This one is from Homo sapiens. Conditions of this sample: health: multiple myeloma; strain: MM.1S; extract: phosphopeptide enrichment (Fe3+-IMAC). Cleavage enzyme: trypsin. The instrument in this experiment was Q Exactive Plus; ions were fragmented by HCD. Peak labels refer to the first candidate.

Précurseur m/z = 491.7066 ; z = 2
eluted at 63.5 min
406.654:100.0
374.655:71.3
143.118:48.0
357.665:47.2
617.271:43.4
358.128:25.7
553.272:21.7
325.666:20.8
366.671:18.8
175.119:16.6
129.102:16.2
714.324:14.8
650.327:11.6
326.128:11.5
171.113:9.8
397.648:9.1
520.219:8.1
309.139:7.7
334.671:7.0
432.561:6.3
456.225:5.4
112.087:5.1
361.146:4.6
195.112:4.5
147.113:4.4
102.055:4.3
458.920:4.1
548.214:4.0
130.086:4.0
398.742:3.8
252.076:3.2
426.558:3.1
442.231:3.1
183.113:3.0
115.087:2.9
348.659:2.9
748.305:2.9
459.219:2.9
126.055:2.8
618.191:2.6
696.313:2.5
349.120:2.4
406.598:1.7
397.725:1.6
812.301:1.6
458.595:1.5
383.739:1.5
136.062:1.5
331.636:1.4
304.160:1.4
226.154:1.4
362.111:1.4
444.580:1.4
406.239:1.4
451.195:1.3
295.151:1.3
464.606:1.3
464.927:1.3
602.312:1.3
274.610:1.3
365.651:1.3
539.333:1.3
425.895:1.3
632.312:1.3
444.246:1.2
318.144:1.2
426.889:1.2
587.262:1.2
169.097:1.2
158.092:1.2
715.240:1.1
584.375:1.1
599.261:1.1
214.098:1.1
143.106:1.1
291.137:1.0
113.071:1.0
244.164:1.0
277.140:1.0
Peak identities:
imm E	102.055
imm R-NH3	112.087
a2	143.118
y1-NH3	158.092
b2	171.113
y1	175.119
internal-PP	195.112
y2	304.160
y5-H3PO4²⁺	309.139
y5-CH4SO²⁺	326.128
y5-H2O²⁺	349.120
y6-H3PO4²⁺	357.665
y5²⁺	358.128
internal-PPS(ph)	362.111
y6-CH4SO²⁺	374.655
y6-H2O²⁺	397.648
y6²⁺	406.654
y3	451.195
y4-H3PO4	520.219
y5-H3PO4	617.271
y4	618.191
y6-H3PO4	714.324
y6-CH4SO	748.305
y6	812.301
Peptide call: GLPPS(ph)M(ox)ER
Assignment confidence: very strong
Not ruled out: n/a
Modified residues: phosphorylation on S5 and oxidation on M6; Formula: C37H64N11O16PS; Calculated monoisotopic mass: 981.3991 Da; Mass error: -0.4 ppm; Intensity explained: 69%; Protein: RNA-binding motif protein, X chromosome (RBMX, P38159); Organism: Homo sapiens; Measured neutral mass: 981.399 Da; Order taken from the database: G1-L2